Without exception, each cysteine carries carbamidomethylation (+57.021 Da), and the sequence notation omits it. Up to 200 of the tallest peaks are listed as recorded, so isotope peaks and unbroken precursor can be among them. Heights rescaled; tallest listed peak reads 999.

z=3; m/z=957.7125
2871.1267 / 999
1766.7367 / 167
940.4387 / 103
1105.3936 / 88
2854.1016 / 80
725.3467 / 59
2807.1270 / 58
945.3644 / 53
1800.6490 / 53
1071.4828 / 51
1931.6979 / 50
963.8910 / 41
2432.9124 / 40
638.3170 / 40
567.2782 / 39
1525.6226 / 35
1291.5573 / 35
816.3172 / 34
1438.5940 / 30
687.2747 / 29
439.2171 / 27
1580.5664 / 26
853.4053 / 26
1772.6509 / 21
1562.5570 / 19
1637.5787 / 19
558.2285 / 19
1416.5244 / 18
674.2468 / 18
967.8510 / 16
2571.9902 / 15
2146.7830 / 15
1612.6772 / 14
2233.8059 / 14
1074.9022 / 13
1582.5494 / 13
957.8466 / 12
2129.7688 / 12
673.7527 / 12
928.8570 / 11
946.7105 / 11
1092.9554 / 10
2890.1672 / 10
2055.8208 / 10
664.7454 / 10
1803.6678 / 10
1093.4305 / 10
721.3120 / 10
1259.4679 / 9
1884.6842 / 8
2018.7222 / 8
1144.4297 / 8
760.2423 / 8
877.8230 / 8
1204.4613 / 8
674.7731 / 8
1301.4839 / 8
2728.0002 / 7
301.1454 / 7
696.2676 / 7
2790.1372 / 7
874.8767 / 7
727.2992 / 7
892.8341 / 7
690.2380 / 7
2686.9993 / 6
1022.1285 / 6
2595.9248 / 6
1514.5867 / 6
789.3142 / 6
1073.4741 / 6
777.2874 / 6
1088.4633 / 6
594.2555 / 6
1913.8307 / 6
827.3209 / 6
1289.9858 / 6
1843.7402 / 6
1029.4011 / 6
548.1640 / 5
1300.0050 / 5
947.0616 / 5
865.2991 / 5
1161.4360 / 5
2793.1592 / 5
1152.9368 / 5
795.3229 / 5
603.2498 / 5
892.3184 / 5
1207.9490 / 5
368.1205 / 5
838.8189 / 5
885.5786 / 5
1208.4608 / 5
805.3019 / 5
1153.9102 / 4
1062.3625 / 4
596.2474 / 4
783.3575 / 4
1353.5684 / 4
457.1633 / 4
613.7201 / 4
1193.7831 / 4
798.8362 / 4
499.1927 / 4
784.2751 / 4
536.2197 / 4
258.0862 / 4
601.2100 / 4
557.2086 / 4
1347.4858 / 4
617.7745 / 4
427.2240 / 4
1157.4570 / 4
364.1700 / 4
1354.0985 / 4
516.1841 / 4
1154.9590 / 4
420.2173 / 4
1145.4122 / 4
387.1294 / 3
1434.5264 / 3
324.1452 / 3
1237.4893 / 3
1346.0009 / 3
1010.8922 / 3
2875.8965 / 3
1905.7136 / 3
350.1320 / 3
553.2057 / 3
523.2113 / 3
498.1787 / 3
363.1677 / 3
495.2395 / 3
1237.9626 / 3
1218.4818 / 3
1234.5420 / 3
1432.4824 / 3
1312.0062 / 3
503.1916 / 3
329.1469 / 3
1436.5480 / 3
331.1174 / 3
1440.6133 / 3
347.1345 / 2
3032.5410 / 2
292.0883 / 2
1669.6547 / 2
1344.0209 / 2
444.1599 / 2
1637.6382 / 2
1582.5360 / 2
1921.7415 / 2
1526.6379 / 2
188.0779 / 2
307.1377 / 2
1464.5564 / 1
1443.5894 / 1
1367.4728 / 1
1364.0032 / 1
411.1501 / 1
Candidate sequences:
1. GKDPCEEECPGSSM(+15.99)GYMSQSAQYEK (prob. 0.99)
Elemental formula: C115H175N31O47S4 | Explained intensity: 77% | Bonds covered: 20 of 24
Matched peaks:
mz,ion
301.1454,b3+
329.1469,PGSS internal
363.1677,AQY internal
439.2171,y3+
548.1640,CEEE internal
553.2057,b9++
558.2285,b5+
567.2782,y4+
617.7745,y10++
638.3170,y5+
664.7454,b12-H2O++
673.7527,b12++
687.2747,b6+
725.3467,y6+
816.3172,b7+
853.4053,y7+
874.8767,y16-H2O++
892.3184,b16-NH3++
940.4387,y8+
945.3644,b8+
963.8910,y17++
1071.4828,y9+
1105.3936,b9+
1144.4297,b21-NH3++
1152.9368,b21++
1157.4570,y20++
1207.9490,b22-H2O++
1208.4608,b22-H2O++ iso1
1234.5420,y10+
1237.4893,y21++
1259.4679,b11+
1289.9858,b23-NH3++
1291.5573,y11+
1416.5244,b13-NH3+
1438.5940,y12+
1525.6226,y13+
1526.6379,y13+ iso1
1562.5570,b14-H2O+
1580.5664,b14+
1612.6772,y14+
1637.5787,b15+
1669.6547,y15+
1766.7367,y16+
1772.6509,a16+
1800.6490,b16+
1931.6979,b17+
2018.7222,b18+
2055.8208,y18+
2129.7688,b19-NH3+
2146.7830,b19+
2233.8059,b20+
2432.9124,b22+
2871.1267,p+

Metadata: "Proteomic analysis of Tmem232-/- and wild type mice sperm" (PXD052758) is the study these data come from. The biological source of the sample is Mus musculus. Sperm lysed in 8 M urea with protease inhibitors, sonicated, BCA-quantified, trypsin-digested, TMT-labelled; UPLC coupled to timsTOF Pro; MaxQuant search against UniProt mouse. Digestion enzyme: trypsin. Instrument: timsTOF Pro. Peaks come from MaxQuant's processed lists, in which most multiply charged fragments are given as 1+.